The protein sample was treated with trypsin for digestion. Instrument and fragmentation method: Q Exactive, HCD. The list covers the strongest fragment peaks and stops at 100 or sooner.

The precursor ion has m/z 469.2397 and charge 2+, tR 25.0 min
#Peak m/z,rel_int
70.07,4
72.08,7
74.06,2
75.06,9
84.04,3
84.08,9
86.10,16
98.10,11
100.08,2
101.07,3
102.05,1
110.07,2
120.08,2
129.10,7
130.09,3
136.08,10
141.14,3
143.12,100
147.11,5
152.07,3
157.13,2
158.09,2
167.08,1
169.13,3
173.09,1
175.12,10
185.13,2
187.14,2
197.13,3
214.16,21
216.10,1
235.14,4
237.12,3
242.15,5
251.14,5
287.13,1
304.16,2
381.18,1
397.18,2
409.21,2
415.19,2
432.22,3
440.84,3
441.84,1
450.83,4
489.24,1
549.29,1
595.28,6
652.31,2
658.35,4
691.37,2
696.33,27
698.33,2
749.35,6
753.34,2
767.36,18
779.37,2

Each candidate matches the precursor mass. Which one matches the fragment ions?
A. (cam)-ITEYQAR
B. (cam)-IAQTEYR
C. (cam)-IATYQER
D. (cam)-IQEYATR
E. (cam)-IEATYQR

C; (cam)-IATYQER.

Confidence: 85%
Fragment ions:
175.12,y1
304.16,y2
432.22,y3
595.28,y4
696.33,y5
767.36,y6
242.15,b2
158.09,y1-17
287.13,y2-17
415.19,y3-17
749.35,y6-18
143.12,a1
214.16,a2
173.09,int(AT)
74.06,imm T
84.04,imm E-18
86.10,imm L/I
101.07,imm Q
102.05,imm E
136.08,imm Y